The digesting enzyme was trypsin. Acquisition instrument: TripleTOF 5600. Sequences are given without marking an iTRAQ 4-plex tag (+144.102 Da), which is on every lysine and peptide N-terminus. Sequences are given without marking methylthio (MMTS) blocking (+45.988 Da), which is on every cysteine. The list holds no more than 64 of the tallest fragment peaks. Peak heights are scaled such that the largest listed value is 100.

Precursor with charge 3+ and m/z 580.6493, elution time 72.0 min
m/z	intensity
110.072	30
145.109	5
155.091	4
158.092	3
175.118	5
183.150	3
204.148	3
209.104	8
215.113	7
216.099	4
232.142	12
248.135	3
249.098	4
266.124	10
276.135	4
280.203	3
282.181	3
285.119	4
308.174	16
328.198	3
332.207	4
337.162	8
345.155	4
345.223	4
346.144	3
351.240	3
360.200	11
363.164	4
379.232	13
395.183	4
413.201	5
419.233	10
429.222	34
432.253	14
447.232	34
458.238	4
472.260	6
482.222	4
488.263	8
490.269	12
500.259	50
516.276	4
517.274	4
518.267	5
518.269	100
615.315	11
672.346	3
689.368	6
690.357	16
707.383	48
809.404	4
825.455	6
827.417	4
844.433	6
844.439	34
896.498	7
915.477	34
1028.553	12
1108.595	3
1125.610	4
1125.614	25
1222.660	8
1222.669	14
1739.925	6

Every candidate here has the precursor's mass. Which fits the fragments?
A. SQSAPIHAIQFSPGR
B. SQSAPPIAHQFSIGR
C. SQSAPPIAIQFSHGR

B, SQSAPPIAHQFSIGR. Matched b and y ion counts: 8 for A, 18 for B and 14 for C.

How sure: 0.99
What each peak is: 110.072 is imm. H, 145.109 is cleaved tag, 158.092 is y(1)-NH3, 175.118 is y(1), 204.148 is a(1), 209.104 is int AH, 215.113 is y(2)-NH3, 216.099 is int QS, 232.142 is b(1), 266.124 is int HQ, 276.135 is int QF, 282.181 is int PIA, 328.198 is y(3)-NH3, 332.207 is a(2), 337.162 is int AHQ, 345.155 is int QFS-H2O, 345.223 is y(3), 360.200 is b(2), 363.164 is int QFS, 379.232 is int APPI, 419.233 is a(3), 429.222 is b(3)-H2O, 432.253 is y(4), 447.232 is b(3), 458.238 is y(8) 2+, 490.269 is a(4), 500.259 is b(4)-H2O, 517.274 is b(9) 2+, 518.269 is b(4), 615.315 is b(5), 689.368 is y(6)-H2O, 690.357 is y(6)-NH3, 707.383 is y(6), 825.455 is b(7), 827.417 is y(7)-NH3, 844.439 is y(7), 896.498 is b(8), 915.477 is y(8), 1028.553 is y(9), 1108.595 is y(10)-NH3, 1125.614 is y(10), 1222.669 is y(11), 1739.925 is parent